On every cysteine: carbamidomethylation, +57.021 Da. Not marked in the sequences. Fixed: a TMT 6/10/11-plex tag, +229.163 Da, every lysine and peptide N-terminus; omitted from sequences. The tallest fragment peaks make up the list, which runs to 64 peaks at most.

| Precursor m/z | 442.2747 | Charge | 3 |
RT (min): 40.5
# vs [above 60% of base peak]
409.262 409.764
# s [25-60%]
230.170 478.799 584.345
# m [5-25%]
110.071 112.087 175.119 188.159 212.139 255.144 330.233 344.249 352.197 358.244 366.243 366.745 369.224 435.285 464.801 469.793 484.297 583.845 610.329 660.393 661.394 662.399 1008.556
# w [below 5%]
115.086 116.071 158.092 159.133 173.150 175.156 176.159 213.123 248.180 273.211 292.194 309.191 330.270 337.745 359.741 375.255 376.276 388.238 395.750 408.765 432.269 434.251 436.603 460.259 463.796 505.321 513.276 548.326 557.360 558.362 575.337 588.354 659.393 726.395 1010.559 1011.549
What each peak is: y1 = 175.119; y3 = 369.224; y5 = 513.276; y6 = 610.329; y7(2+) = 484.297; b2(2+) = 358.244; b4(2+) = 435.285; b5(2+) = 478.799; y1-NH3 = 158.092; y2-NH3 = 255.144; y3-NH3 = 352.197; b5-H2O(2+) = 469.793; a1 = 330.233; p-NH3(3+) = 436.603; immonium R-NH3 = 112.087; cleaved tag = 230.170
Putative peptide: QKPGSPPR 0.99
Mass error: -0.4 ppm | Intensity explained: 29% | Bond coverage: 6 of 7 | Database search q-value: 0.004 | Neutral mass: 1323.802 Da | Order taken from the database: none

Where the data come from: Sampled organism(s): Felis catus. Recorded for this sample: material: serum. Digested with trypsin. The data come from Q Exactive.